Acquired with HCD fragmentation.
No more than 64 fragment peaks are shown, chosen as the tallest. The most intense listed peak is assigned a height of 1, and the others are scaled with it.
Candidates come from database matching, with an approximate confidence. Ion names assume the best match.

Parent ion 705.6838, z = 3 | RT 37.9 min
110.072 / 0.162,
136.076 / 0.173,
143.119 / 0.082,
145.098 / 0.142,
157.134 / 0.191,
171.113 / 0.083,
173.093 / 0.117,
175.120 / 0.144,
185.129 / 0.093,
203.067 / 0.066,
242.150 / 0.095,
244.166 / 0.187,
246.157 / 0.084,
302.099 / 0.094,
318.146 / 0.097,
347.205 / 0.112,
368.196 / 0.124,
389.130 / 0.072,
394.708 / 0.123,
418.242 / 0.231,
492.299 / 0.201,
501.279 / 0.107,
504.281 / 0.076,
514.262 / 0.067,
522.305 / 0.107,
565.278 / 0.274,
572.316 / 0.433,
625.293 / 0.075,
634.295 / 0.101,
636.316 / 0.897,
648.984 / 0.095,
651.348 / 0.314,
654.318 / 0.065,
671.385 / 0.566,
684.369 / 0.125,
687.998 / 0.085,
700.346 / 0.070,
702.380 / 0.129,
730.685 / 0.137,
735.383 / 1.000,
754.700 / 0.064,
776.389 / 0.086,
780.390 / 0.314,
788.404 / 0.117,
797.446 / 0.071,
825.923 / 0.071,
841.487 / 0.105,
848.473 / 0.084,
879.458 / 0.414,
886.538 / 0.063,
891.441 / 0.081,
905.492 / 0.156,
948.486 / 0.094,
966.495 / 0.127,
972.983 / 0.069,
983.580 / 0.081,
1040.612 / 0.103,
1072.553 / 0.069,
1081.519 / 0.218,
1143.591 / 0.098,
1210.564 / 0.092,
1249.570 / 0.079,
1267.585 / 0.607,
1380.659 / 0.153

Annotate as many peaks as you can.
y1+ +R 175.12
y2+ +A 246.16
y3+ +T 347.21
y4+ +A 418.24
y5+ +M[Oxidation] 565.28
y6+ +A 636.32
y7+ +V 735.38
y7++ 368.20
y8+ +I 848.47
y9+ +G 905.49
b2+ +AI 185.13
b5+ +SHL 522.31
b6+ +E 651.35
b7+ +E 780.39
b8+ +V 879.46
b9+ +S 966.50
b10+ +D 1081.52
b11+ +E 1210.56
b12+ +G 1267.59
b12++ 634.30
b13+ +I 1380.66
y5-CH4SO+ 501.28
y6-CH4SO+ 572.32
y7-CH4SO+ 671.39
y9-CH4SO+ 841.49
b9-H2O+ 948.49
b12-H2O+ 1249.57
b12-H2O++ 625.29
a2+ 157.13
a3+ 244.17
GI-CO internal 143.12
AT-CO internal 145.10
GI internal 171.11
AT internal 173.09
SD internal 203.07
DEG internal 302.10
SDEG internal 389.13
Imm-H 110.07

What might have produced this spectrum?
AISHLEEVSDEGIVAM[Oxidation]ATAR (confidence 0.99)

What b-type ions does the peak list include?
b2, b5, b6, b7, b8, b9, b10, b11, b12 and b13.

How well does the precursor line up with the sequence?
Since the calculated m/z is 705.6844, the error works out to -0.9 ppm.

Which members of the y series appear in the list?
y1, y2, y3, y4, y5, y6, y7, y8 and y9.

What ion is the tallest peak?
m/z 735.383 is due to y7+, that is, the last 7 residues (VAMATAR), charge 1+.